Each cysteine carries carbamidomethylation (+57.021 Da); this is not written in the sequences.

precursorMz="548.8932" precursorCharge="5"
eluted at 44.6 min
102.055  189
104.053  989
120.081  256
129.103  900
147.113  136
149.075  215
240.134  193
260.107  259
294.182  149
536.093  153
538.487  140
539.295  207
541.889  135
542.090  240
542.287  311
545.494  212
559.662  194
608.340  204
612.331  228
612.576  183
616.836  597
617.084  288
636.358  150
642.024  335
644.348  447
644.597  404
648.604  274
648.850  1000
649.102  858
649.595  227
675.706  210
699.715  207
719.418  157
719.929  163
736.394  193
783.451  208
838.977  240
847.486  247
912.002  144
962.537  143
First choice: MQQKEATTEQQLKELFEKQKFK
Confidence: good
Modifications: none
Chemical formula: C121H198N32O38S
Calculated mass: 2739.4266 Da
Residues whose order the peaks leave open: M1-Q2, Q3-A6, Q11-K20
Assignments: 102.06 [immonium E], 104.05 [immonium M], 120.08 [immonium F], 129.10 [y1-H2O+], 147.11 [y1+], 260.11 [b2+], 294.18 [y2+], 608.34 [y14+++], 642.02 [y15+++], 675.71 [y16+++], 783.45 [y12++], 838.98 [y13-NH3++], 847.49 [y13++], 912.00 [y14++], 962.54 [y15++]

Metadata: Organism: Homo sapiens. Ion dissociation was performed by HCD.